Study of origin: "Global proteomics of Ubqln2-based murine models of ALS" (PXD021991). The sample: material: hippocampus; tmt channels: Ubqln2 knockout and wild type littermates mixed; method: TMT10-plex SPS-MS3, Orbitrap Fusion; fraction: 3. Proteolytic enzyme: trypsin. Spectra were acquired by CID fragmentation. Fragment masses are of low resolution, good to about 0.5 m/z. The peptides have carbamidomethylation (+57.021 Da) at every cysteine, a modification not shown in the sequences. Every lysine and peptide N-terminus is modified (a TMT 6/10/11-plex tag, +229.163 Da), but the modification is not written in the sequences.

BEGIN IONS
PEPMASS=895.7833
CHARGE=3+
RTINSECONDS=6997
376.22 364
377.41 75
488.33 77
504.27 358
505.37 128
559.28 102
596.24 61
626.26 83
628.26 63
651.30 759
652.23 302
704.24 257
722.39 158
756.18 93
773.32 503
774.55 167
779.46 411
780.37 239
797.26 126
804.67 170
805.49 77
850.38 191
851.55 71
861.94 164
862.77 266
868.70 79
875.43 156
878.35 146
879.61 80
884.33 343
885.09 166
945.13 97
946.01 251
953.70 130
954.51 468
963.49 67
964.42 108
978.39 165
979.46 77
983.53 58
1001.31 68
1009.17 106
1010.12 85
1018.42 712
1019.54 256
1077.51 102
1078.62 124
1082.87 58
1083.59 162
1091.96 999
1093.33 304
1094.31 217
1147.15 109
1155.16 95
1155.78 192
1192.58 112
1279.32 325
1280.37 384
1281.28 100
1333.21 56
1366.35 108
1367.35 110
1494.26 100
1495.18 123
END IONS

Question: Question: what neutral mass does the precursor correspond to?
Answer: 2684.328 Da = 3 × (m/z − 1.00728).

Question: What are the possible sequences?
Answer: EEAYQQDWSQNNALQFQK
Estimated probability: 99%
Other contenders: none

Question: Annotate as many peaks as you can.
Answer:
376.22  y1+
504.27  y2+
651.30  y3+
779.46  y4+
963.49  y6+
1077.51  y7+
596.24  y8++
797.26  y11++
488.33  b2+
559.28  b3+
722.39  b4+
850.38  b5+
978.39  b6+
1093.33  b7+
804.67  b11++
861.94  b12++
1018.42  b15++
1091.96  b16++
875.43  y5-NH3+
704.24  b4-H2O+ or y10++
1155.78  b17++ or y17-NH3++
377.41  y1+ isotope
505.37  y2+ isotope
652.23  y3+ isotope
780.37  y4+ isotope
851.55  b5+ isotope
979.46  b6+ isotope
1094.31  b7+ isotope